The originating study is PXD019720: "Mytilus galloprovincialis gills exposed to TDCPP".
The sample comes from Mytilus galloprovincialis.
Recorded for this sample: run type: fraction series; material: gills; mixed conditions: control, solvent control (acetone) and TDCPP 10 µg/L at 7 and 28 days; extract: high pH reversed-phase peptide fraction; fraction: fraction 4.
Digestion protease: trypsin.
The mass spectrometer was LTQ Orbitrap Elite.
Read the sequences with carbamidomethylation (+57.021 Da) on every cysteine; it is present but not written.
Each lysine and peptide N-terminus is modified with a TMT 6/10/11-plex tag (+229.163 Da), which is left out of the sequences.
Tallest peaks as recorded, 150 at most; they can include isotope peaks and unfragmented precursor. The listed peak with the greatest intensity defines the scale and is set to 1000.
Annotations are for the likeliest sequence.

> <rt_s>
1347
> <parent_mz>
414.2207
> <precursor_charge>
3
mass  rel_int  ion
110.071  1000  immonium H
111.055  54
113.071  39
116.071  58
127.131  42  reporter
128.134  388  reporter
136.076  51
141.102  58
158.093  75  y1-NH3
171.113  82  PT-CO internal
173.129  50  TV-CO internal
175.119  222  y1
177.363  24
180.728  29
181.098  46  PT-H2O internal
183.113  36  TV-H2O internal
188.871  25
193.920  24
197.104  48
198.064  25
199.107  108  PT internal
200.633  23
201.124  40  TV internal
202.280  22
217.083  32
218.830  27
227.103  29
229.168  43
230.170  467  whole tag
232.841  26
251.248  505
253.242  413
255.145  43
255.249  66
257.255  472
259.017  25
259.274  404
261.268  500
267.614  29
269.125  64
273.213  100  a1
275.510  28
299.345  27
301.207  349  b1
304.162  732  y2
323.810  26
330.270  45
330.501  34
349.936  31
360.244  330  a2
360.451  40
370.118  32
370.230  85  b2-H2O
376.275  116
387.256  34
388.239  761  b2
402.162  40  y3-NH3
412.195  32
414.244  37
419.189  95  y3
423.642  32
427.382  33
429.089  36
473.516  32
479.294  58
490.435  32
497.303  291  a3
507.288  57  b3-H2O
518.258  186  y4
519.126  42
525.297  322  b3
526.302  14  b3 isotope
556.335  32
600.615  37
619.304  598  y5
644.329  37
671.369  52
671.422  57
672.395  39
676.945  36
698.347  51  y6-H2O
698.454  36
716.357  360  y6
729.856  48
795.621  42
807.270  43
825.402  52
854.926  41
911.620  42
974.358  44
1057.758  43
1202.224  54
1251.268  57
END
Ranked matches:
1. ASHPTVDER (prob. 99%)
Elemental formula: C49[13C]4H86N15[15N]O18; Share of listed intensity explained: 60%; Protein: Mannosyl-oligosaccharide glucosidase (MGAL_10B082027, A0A8B6FVC7); Residues: 563-571; Organism: Mytilus galloprovincialis; Residues the ladder does not order: none